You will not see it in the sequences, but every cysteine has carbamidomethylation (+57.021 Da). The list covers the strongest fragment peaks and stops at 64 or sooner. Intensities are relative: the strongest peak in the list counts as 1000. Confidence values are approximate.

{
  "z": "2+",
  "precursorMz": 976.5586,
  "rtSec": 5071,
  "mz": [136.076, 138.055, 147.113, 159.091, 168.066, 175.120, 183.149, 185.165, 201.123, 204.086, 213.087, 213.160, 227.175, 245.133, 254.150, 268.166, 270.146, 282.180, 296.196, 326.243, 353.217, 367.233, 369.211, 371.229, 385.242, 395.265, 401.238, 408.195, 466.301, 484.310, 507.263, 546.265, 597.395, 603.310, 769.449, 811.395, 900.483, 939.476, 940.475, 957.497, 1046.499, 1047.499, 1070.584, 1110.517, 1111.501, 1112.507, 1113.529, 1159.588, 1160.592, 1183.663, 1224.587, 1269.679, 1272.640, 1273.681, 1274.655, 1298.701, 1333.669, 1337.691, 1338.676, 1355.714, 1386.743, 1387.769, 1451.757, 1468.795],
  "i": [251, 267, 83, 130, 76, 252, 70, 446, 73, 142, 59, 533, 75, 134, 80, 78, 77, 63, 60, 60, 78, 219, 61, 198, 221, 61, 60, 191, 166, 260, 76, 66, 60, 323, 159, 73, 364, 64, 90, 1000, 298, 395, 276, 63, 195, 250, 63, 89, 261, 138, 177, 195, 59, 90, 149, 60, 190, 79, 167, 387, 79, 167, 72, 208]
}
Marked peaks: y(9) 957.497, b(2) 213.160, a(2) 185.165, y(13) 1355.714, y(8) 900.483, y(5) 603.310, y(10) 1070.584, b(5) 484.310, int(VTAI) 385.242, y(14) 1468.795, int(VVTA) 371.229, y(13)-NH3 1338.676, b(5)-H2O 466.301, b(8) 769.449, y(11) 1183.663, y(9)-NH3 940.475, y(1) 147.113, y(13)-H2O 1337.691, int(LGP) 268.166, int(LL) 227.175, int(VT) 201.123, y(14)-NH3 1451.757, y(9)-H2O 939.476, b(4)-H2O 395.265, int(LGPT) 369.211, b(6) 597.395, y(12) 1298.701
Rank 1: IVVTAIGDLLGPTVNNLDK, 0.99
Mods: none | Formula: C87H150N22O28 | Monoisotopic mass: 1951.0990 Da | Error: +1.9 ppm | Cleavages seen: 10 of 18 | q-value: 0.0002

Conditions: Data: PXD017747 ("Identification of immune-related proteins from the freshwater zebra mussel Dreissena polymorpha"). Derived from Dreissena polymorpha. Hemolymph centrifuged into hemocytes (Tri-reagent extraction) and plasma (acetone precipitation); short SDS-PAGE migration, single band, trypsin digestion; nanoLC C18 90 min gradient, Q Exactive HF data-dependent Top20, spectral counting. Digest: trypsin. Data acquired on Q Exactive HF.